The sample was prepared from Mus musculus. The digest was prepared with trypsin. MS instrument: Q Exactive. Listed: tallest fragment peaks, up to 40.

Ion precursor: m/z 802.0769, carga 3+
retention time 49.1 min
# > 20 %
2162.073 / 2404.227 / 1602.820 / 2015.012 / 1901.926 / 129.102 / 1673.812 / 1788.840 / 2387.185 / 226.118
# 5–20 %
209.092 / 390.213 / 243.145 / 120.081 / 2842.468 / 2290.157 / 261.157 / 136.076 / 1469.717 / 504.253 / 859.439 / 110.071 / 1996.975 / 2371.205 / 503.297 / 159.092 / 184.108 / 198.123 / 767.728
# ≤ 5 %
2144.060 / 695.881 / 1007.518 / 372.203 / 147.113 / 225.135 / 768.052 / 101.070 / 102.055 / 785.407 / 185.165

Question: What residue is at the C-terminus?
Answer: That is lysine (K).

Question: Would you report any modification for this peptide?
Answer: No, none to report.

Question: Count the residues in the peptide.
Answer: 20 amino acid residues.

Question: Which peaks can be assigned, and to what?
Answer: 2162.07 = y18, 2404.23 = precursor, 2015.01 = y17, 1901.93 = y16, 129.10 = y1-H2O, 1673.81 = y14, 1788.84 = y15, 226.12 = b2-NH3, 390.21 = b3, 243.15 = b2, 120.08 = F immonium, 2290.16 = y19, 261.16 = y2, 1469.72 = y12, 504.25 = y4, 859.44 = y7, 1996.98 = y17-H2O, 503.30 = b4, 159.09 = W immonium, 2144.06 = b18, 372.20 = b3-H2O, 147.11 = y1, 225.14 = b2-H2O, 101.07 = Q immonium

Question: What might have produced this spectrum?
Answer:
#1 NKFLIDGFPRNQDNLQGWNK 0.99

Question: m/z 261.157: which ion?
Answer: That's y2 at m/z 261.157, in other words the last 2 residues (NK), charge 1+.

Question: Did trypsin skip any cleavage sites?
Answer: 2 altogether: after K2 and R10.

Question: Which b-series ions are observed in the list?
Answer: b2, b3, b4 and b18.

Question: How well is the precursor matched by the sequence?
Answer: The m/z calculates to 802.0767, so the error is +0.2 ppm.